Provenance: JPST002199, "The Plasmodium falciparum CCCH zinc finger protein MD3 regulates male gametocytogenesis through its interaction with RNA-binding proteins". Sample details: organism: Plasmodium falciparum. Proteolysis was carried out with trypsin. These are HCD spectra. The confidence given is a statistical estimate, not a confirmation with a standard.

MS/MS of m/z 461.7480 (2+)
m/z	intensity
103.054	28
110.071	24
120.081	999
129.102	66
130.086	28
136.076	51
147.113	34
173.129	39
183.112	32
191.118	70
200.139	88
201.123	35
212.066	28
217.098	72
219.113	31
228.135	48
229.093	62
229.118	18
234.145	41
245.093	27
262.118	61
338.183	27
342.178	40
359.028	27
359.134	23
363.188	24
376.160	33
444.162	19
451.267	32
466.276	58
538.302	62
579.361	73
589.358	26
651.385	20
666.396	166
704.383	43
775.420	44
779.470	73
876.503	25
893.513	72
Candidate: FADLLESK
How sure: 99%
Precursor error: +0.8 ppm
Observed mass: 921.481 Da
Order not fixed by the main ion series: none
Peak identities: 147.11 is y1; 234.15 is y2; 363.19 is y3; 589.36 is y5; 704.38 is y6; 775.42 is y7; 219.11 is b2; 129.10 is y1-18; 130.09 is y1-17; 191.12 is a2; 201.12 is internal DL-28; 229.12 is internal DL; 120.08 is imm F